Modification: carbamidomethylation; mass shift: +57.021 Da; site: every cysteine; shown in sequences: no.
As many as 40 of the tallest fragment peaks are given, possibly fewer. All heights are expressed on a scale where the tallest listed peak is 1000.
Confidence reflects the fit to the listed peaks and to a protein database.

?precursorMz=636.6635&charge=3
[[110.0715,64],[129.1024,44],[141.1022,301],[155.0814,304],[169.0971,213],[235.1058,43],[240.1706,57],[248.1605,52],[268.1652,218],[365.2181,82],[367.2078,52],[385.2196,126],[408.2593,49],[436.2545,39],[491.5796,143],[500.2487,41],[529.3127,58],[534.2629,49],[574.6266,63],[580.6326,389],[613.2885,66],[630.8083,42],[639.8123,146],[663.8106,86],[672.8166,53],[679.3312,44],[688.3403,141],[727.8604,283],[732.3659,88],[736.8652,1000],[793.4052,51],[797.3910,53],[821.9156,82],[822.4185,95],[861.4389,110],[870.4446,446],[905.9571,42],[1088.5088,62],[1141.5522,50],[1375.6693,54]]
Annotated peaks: 110.07: Imm-H; 129.10: y1-H2O; 141.10: a2; 155.08: int. PG; 169.10: b2; 248.16: y2; 268.17: int. PGL; 365.22: int. PGLP; 367.21: y3-H2O; 385.22: y3; 408.26: a5; 436.25: b5; 500.25: y4; 534.26: y9-NH3²⁺; 580.63: y16³⁺; 630.81: y11-H2O²⁺; 639.81: y11²⁺; 679.33: y12-H2O²⁺; 688.34: y12²⁺; 727.86: y13-H2O²⁺; 736.87: y13²⁺; 793.41: y14²⁺; 821.92: y15²⁺; 822.42: y15²⁺+i; 861.44: y16-H2O²⁺; 870.44: y16²⁺; 905.96: y17²⁺; 1141.55: y10; 1375.67: y12
Candidates:
1) PAPGLPPHGQQAKEDHTK (0.99)
Modifications: none | Error: +1.9 ppm | Share of listed intensity explained: 86% | Bond coverage: 11 of 17 | Protein match: AT-rich interactive domain-containing protein 3B (ARID3B, Q8IVW6) | Protein's organism: Homo sapiens | Observed mass: 1906.969 Da

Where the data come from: The sample was prepared from Homo sapiens. Note that fragmentation was by HCD.